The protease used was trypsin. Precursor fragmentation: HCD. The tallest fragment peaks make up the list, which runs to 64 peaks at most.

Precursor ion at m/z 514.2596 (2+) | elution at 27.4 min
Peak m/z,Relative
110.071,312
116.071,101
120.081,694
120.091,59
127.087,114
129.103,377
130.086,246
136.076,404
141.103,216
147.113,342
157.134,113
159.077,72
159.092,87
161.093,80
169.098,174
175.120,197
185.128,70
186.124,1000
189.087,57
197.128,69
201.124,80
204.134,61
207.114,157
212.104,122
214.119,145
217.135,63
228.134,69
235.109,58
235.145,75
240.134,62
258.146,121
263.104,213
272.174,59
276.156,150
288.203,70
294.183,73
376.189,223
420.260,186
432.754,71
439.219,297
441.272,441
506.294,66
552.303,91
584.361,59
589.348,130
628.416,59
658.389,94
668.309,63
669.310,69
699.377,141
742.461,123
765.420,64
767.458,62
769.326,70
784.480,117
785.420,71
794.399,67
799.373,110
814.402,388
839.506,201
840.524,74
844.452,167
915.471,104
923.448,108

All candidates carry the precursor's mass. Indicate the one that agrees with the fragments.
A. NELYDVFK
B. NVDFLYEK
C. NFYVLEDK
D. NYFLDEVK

(B)

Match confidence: firm
Ion assignments:
* 147.113 = y1
* 276.156 = y2
* 439.219 = y3
* 552.303 = y4
* 699.377 = y5
* 814.402 = y6
* 214.119 = b2
* 129.103 = y1-H2O
* 130.086 = y1-NH3
* 258.146 = y2-H2O
* 186.124 = a2
* 376.189 = internal DFL
* 120.081 = immonium F
* 136.076 = immonium Y